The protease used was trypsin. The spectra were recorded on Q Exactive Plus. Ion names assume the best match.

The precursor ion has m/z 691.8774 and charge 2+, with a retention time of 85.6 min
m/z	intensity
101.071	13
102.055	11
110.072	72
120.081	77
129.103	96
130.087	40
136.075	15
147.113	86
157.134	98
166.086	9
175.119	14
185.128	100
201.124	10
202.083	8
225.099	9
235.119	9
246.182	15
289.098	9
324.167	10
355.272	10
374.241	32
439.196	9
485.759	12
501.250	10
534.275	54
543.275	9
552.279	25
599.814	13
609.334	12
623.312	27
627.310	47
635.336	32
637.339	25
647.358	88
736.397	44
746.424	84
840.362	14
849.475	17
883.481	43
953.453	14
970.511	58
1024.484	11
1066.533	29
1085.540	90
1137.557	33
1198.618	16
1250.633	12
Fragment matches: 147.113 (y(1)); 246.182 (y(2)); 374.241 (y(4)); 534.275 (y(5)); 647.358 (y(6)); 746.424 (y(7)); 883.481 (y(8)); 970.511 (y(9)); 485.759 (y(9)++); 1085.540 (y(10)); 543.275 (y(10)++); 1198.618 (y(11)); 599.814 (y(11)++); 635.336 (y(12)++); 185.128 (b(2)); 637.339 (b(6)); 736.397 (b(7)); 849.475 (b(8)); 1066.533 (b(10)); 1137.557 (b(11)); 129.103 (y(1)-H2O); 130.087 (y(1)-NH3); 157.134 (a(2)); 609.334 (a(6)); 225.099 (int SH); 289.098 (int C(cam)GA); 324.167 (int SHV); 439.196 (int DSHV); 110.072 (imm(H))
Peptide candidates:
1. IAIDSHVLC(cam)GAVK, 0.99
Formula: C60H103N17O18S
Calculated monoisotopic mass: 1381.7388 Da
Error: +1.1 ppm
Explained intensity: 79%
Cleavages seen: 12 of 12
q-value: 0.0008
Measured neutral mass: 1381.740 Da
Peptide ends: one end was not made by the enzyme